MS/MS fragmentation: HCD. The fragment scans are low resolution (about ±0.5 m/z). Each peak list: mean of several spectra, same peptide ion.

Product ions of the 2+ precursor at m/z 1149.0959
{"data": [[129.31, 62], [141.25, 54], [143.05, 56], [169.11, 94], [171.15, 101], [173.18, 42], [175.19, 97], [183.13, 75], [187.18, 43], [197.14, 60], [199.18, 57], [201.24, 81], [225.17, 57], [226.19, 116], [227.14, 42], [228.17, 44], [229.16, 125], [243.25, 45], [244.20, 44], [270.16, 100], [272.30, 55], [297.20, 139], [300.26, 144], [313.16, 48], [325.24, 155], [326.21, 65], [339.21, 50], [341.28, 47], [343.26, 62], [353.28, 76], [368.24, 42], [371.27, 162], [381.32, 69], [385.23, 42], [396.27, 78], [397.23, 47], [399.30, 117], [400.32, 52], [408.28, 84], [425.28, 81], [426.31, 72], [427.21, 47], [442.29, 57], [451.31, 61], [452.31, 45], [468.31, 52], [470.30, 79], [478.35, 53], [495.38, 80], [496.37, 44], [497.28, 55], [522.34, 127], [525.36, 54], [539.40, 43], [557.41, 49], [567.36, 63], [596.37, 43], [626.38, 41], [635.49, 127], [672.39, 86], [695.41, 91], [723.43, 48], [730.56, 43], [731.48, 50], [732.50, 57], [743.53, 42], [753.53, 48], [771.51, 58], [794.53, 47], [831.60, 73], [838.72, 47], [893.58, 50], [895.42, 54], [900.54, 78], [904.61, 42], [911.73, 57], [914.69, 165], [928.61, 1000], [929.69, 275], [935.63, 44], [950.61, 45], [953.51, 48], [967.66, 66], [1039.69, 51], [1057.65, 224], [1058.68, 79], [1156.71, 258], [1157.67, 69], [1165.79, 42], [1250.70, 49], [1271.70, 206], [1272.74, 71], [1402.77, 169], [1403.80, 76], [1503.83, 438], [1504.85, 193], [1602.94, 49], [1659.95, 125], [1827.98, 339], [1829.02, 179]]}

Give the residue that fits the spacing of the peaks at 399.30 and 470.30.
Taking the difference yields 71.00, in agreement with alanine (A), residue mass 71.04.

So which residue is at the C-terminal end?
Arginine (R)

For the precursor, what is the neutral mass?
2296.177 Da, calculated as (m/z − 1.00728) × 2.

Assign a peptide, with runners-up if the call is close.
AVVEAPAGVTMDVEPPVIAFER
Estimated probability: 0.99

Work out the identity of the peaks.
171.15 (b2); 175.19 (y1); 270.16 (b3); 371.27 (a4); 381.32 (b4-H2O); 399.30 (b4); 442.29 (a5); 451.31 (y3); 470.30 (b5); 522.34 (y4); 539.40 (a6); 567.36 (b6); 635.49 (y5); 695.41 (b8); 794.53 (b9); 831.60 (y7); 895.42 (b10); 914.69 (y17 2+); 928.61 (y8); 929.69 (y8 isotope); 1039.69 (y9-H2O); 1057.65 (y9); 1058.68 (y9 isotope); 1156.71 (y10); 1157.67 (y10 isotope); 1271.70 (y11); 1272.74 (y11 isotope); 1402.77 (y12); 1403.80 (y12 isotope); 1503.83 (y13); 1504.85 (y13 isotope); 1602.94 (y14); 1659.95 (y15); 1827.98 (y17)